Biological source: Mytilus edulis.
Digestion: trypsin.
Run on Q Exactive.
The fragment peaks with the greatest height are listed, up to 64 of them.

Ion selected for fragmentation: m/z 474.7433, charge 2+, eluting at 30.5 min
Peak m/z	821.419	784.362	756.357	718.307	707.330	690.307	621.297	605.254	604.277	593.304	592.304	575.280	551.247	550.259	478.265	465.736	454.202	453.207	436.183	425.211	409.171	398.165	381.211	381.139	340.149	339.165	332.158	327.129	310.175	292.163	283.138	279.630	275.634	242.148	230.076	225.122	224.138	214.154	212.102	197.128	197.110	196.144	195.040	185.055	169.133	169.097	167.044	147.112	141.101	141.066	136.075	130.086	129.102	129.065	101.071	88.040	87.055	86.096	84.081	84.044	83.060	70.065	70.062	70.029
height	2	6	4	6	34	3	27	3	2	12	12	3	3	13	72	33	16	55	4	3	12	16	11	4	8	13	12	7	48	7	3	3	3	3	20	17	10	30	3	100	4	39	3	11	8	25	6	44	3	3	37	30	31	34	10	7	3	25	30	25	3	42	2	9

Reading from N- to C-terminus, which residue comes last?
Lysine (K).

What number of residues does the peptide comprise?
Residue count: 8.

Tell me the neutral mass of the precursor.
The neutral mass is 947.472 Da, from (m/z − 1.00728) × 2.

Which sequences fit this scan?
QIDNPAYK 0.99

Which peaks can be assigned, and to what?
70.07: Imm-P, 84.04: Imm-Q-NH3, 84.08: Imm-K-NH3, 86.10: Imm-L/I, 87.06: Imm-N, 88.04: Imm-D, 101.07: a1, 129.10: y1-H2O, 130.09: y1-NH3, 136.08: Imm-Y, 141.10: int(PA-CO), 147.11: y1, 169.10: int(PA), 212.10: int(NP), 214.15: a2, 224.14: b2-H2O, 225.12: b2-NH3, 230.08: int(DN), 242.15: b2, 283.14: int(NPA), 292.16: y2-H2O, 310.18: y2, 327.13: int(DNP), 332.16: int(PAY), 339.17: b3-H2O, 340.15: b3-NH3, 381.21: y3, 398.17: int(DNPA), 453.21: b4-H2O, 465.74: prec-H2O^2, 478.27: y4, 550.26: b5-H2O, 551.25: b5-NH3, 575.28: y5-NH3, 592.30: y5, 621.30: b6-H2O, 690.31: y6-NH3, 707.33: y6, 784.36: b7-H2O

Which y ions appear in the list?
y1, y2, y3, y4, y5 and y6.

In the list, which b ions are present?
b2.

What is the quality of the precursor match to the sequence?
Computed m/z 474.7429, giving +0.8 ppm error.